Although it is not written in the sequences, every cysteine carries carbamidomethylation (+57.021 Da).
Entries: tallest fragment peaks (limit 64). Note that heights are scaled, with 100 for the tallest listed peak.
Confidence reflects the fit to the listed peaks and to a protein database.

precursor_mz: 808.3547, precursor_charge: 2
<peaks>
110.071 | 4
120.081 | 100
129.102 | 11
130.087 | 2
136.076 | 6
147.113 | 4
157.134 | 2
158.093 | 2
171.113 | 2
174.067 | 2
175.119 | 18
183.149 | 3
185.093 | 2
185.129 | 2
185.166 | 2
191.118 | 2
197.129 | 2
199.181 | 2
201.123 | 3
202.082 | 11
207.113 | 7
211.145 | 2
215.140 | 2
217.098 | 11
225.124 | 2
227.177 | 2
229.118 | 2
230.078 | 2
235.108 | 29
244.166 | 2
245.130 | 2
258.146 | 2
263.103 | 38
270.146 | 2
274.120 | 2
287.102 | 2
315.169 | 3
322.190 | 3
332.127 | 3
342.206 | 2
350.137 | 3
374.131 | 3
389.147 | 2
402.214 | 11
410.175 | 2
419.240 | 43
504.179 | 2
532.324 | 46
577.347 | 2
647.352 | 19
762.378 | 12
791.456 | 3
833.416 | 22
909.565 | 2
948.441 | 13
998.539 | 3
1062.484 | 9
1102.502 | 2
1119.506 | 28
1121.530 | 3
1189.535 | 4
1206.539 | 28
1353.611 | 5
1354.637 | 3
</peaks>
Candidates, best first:
1. FDFSGNDADDLPFR (prob. 0.99)
PTMs: none; Molecular formula: C72H98N18O25; Calculated monoisotopic mass: 1614.6951 Da; Error: -0.1 ppm; Backbone bonds with an ion: 12 of 13; Measured neutral mass: 1614.695 Da; Order not shown by the fragments: F1-D2
Interpreted peaks: 175.12 y1, 322.19 y2, 419.24 y3, 532.32 y4, 647.35 y5, 762.38 y6, 833.42 y7, 948.44 y8, 1062.48 y9, 1119.51 y10, 1206.54 y11, 1353.61 y12, 263.10 b2, 410.18 b3, 158.09 y1-NH3, 402.21 y3-NH3, 235.11 a2, 183.15 internal LP-CO, 201.12 internal DL-CO, 202.08 internal ND-CO, 211.15 internal LP, 229.12 internal DL, 230.08 internal ND, 245.13 internal PF, 332.13 internal DFS-H2O, 350.14 internal DFS, 374.13 internal SGND, 120.08 immonium F

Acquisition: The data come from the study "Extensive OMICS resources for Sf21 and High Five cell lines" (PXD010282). Species listed for the study: Spodoptera frugiperda and Trichoplusia ni. The digest was prepared with trypsin. Charge deconvolution was applied to those fragments whose charge was readable.